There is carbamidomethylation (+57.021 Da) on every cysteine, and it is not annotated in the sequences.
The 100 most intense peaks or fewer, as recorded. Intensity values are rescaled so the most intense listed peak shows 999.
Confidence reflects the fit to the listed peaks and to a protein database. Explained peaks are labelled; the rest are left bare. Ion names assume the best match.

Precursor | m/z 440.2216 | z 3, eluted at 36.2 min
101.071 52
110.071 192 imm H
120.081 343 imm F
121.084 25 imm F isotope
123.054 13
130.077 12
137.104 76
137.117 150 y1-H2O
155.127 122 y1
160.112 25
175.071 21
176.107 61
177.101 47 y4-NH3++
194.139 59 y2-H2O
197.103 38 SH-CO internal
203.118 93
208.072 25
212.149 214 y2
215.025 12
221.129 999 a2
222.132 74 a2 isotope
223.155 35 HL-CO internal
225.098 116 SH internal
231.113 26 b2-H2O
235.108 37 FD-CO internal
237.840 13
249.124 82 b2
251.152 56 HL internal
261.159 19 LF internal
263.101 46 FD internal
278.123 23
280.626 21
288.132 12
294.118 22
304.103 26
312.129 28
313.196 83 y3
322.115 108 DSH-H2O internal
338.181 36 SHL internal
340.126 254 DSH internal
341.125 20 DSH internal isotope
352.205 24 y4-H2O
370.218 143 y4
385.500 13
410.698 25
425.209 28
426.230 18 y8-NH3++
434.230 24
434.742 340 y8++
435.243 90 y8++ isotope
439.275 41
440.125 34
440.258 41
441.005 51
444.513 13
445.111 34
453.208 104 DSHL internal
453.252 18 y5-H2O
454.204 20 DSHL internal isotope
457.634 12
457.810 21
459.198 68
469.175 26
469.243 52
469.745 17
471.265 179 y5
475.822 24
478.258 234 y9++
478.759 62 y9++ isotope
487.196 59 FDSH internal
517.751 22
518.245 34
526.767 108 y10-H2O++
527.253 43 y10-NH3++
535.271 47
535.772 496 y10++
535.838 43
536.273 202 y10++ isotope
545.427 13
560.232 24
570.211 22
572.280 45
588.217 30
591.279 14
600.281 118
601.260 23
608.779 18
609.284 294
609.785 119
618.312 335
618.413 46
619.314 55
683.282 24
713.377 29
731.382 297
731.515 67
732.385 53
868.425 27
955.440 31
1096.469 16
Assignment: TFDSHLFTGTGK[Label:13C(6)15N(2)] (99%)
Modified residues: a heavy SILAC label on K12
Formula: C53[13C]6H87N13[15N]2O19
Precursor mass error: -1.1 ppm
Protein's organism: Escherichia coli
Precursor neutral mass: 1317.643 Da

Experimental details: Organism: Escherichia coli. SILAC-labelled E. coli lysates were enriched for proteins binding immobilised promoter DNA versus scrambled DNA, digested and analysed by LC-MS/MS on an LTQ Orbitrap Elite. The protease here was trypsin. The mass spectrometer used was LTQ Orbitrap Elite, with HCD as the fragmentation method.